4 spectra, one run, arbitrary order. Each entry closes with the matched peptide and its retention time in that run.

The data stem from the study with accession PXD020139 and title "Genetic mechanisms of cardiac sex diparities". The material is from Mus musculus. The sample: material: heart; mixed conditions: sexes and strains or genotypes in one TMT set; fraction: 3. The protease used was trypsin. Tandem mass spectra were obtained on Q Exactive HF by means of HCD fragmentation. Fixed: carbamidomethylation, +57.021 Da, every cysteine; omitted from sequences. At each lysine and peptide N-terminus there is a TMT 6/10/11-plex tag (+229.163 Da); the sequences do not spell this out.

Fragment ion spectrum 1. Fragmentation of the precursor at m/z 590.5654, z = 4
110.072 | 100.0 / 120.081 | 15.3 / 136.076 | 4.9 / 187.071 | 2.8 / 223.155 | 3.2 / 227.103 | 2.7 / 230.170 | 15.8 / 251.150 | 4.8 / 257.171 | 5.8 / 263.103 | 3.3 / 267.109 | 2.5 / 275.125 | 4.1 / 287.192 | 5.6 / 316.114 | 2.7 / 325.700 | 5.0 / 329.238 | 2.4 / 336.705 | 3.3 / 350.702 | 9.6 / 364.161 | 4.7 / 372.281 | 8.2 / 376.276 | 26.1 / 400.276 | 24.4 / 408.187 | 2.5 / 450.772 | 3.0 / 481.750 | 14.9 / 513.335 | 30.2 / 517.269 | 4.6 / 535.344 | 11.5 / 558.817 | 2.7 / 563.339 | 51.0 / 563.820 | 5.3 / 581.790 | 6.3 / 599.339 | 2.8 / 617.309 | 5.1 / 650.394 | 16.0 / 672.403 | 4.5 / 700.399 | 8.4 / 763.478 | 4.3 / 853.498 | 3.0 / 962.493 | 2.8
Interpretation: GLYHFDAEAPEHLHHK
Estimated confidence: 99%
Alternatives: none found
Annotated peaks: 110.072 is H immonium, 120.081 is F immonium, 136.076 is Y immonium, 187.071 is internal DA, 223.155 is internal HL-CO, 227.103 is internal PE, 230.170 is cleaved tag, 251.150 is internal HL, 257.171 is y2^2, 263.103 is internal FD, 267.109 is internal EH, 275.125 is internal HH, 287.192 is b1, 316.114 is internal DAE, 325.700 is y3^2, 350.702 is b4^2, 364.161 is internal PEH, 372.281 is a2, 376.276 is y1, 400.276 is b2, 450.772 is y5^2, 481.750 is b6^2, 513.335 is y2, 517.269 is b7^2, 535.344 is a3, 563.339 is b3, 563.820 is y7^2, 581.790 is b8^2, 599.339 is y8^2, 617.309 is b9^2, 650.394 is y3, 672.403 is a4, 700.399 is b4, 763.478 is y4, 962.493 is b6
Recorded at 60.1 min

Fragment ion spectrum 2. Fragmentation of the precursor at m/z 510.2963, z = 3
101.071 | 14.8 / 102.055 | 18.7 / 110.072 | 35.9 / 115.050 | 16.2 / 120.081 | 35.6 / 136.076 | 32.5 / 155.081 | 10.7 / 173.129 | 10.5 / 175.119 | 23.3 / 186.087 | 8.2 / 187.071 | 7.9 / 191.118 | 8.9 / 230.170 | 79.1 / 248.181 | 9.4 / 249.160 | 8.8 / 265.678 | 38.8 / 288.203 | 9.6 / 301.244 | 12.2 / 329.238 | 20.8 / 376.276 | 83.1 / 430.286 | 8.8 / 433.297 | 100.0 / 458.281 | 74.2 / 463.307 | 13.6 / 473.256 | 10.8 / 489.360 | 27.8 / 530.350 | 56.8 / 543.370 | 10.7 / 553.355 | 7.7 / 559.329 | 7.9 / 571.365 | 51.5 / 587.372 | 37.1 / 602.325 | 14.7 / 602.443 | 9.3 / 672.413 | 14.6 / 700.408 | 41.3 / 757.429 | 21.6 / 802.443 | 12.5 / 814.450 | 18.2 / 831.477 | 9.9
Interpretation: VELEGGQGPGK
Estimated confidence: 99%
Alternatives: none found
Annotated peaks: 101.071 is Q immonium, 102.055 is E immonium, 115.050 is internal GG, 155.081 is internal GP, 186.087 is internal GQ, 187.071 is internal EG, 230.170 is cleaved tag, 265.678 is y3^2, 301.244 is a1, 329.238 is b1, 376.276 is y1, 430.286 is a2, 433.297 is y2, 458.281 is b2, 530.350 is y3, 543.370 is a3, 553.355 is b3-H2O, 571.365 is b3, 587.372 is y4, 672.413 is a4, 700.408 is b4, 757.429 is b5, 814.450 is b6
Recorded at 73.1 min

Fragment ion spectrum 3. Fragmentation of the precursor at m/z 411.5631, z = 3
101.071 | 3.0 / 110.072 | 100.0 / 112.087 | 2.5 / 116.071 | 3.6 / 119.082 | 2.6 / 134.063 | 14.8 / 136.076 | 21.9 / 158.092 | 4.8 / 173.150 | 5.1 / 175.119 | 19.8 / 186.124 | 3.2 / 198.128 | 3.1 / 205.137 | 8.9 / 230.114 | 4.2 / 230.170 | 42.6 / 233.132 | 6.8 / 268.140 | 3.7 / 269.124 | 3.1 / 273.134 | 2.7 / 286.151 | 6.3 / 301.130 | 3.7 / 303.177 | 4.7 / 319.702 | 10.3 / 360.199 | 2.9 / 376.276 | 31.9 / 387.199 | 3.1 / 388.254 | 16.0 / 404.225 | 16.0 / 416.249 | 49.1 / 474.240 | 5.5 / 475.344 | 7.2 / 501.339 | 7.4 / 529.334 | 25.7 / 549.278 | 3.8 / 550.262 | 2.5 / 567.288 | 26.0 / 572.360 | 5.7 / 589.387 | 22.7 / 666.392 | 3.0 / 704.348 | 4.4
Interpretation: WLHYTQR
Estimated confidence: 99%
Alternatives: none found
Annotated peaks: 101.071 is Q immonium, 110.072 is H immonium, 112.087 is R-NH3 immonium, 136.076 is Y immonium, 158.092 is y1-NH3, 175.119 is y1, 230.114 is internal TQ, 230.170 is cleaved tag, 273.134 is internal HY-CO, 286.151 is y2-NH3, 301.130 is internal HY, 303.177 is y2, 387.199 is y3-NH3, 388.254 is a1, 404.225 is y3, 416.249 is b1, 501.339 is a2, 529.334 is b2, 549.278 is y4-H2O, 550.262 is y4-NH3, 567.288 is y4, 666.392 is b3, 704.348 is y5
Recorded at 59.6 min

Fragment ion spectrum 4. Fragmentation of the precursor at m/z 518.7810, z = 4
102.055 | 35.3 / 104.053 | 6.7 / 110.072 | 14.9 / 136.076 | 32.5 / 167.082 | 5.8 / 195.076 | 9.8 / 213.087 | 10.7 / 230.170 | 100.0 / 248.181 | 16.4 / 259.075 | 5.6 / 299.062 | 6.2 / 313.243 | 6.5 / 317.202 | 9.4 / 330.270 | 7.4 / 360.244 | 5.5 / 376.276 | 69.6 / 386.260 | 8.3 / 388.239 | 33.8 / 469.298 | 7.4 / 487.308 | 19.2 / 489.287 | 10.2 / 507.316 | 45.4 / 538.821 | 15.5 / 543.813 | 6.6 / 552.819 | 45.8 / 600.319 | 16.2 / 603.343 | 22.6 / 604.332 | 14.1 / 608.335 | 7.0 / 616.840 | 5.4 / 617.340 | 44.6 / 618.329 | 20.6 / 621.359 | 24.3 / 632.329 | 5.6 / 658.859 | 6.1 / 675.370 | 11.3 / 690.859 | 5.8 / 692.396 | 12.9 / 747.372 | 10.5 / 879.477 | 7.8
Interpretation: SAETEKEM(+15.99)ANMK
Estimated confidence: 98%
Alternatives: none found
Annotated peaks: 102.055 is E immonium, 104.053 is M immonium, 230.170 is cleaved tag, 317.202 is b1, 360.244 is a2, 376.276 is y1, 388.239 is b2, 469.298 is internal EK-H2O, 487.308 is internal EK, 489.287 is a3, 507.316 is y2, 543.813 is b6-H2O^2, 552.819 is b6^2, 600.319 is b4-H2O, 604.332 is y3-NH3, 608.335 is b7-H2O^2, 617.340 is b7^2, 618.329 is b4, 621.359 is y3, 675.370 is y4-NH3, 690.859 is b8^2, 692.396 is y4, 747.372 is b5
Recorded at 53.2 min